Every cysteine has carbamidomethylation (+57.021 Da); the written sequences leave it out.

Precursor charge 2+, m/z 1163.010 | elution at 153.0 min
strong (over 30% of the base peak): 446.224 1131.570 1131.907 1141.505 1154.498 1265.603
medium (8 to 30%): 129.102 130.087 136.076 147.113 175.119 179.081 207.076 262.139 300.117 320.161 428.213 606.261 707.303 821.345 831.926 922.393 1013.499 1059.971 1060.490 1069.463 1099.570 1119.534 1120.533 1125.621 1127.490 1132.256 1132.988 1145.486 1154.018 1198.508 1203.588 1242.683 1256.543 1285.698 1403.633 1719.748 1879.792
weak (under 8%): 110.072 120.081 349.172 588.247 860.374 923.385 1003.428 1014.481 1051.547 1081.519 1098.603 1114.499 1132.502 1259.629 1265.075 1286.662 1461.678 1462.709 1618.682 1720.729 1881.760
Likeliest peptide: [Carbamyl]-YLTNAYSRDEFTNTCPSDK
ID confidence: 0.99
Modified residues: carbamylation on the N-terminus; Monoisotopic mass: 2324.0015 Da; Explained intensity: 52%; Backbone bonds with an ion: 12 of 18; Protein match: Chloride intracellular channel protein 4 (CLIC4, Q9Y696); Organism: Homo sapiens; Observed mass: 2324.005 Da
Annotated peaks:
120.081  immonium F
129.102  y1-H2O
130.087  y1-NH3
136.076  immonium Y
147.113  y1
179.081  a1
207.076  b1
262.139  y2
300.117  PSD internal
320.161  b2
349.172  y3
428.213  y4-H2O
446.224  y4
588.247  y5-H2O
606.261  y5
707.303  y6
821.345  y7
860.374  b14++
922.393  y8
1003.428  y17++
1059.971  y18++
1069.463  y9
1154.018  p-H2O++
1154.498  p-NH3++
1198.508  y10
1256.543  b10
1403.633  b11
1719.748  b14
1879.792  b15

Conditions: The sample material stems from Homo sapiens. Recorded for this sample: material: cell line; strain: SNU119. Digestion was done with trypsin. Fragmentation used: HCD.